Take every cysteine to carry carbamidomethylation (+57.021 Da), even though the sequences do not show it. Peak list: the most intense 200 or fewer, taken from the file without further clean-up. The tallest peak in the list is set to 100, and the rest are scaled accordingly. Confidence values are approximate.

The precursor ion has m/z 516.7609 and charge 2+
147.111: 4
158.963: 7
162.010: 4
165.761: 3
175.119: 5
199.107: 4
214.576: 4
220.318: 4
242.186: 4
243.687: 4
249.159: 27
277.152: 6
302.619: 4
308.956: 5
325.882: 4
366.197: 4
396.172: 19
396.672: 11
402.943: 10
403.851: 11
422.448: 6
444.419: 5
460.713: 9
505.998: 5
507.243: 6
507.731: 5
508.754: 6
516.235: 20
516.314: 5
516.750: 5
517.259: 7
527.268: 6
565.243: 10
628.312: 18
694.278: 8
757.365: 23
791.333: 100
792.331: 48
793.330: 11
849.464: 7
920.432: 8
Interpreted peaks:
175.119 y1 +R
565.243 y4 +TCE
694.278 y5 +E
791.333 y6 +P
396.172 y6^2
242.186 b2 +LK
396.672 y6^2 isotope
792.331 y6 isotope
793.330 y6 2nd isotope
Best candidate: LKPETCER (very high)
Bonds covered: 4 of 7
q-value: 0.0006
Protein: Carbamoyl phosphate synthase large subunit (carB, A0A1Z3NB39)
Location: 790-797
Protein's organism: Bdellovibrio bacteriovorus
Order taken from the database: L1-K2, T5-E7

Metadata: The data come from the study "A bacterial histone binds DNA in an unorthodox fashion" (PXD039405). Recorded for this sample: organism: Bdellovibrio bacteriovorus; material: cells; extract: whole cell extract; method: Q Exactive, HCD, 120 min gradient. Cleaved with trypsin. Spectra were acquired by HCD fragmentation.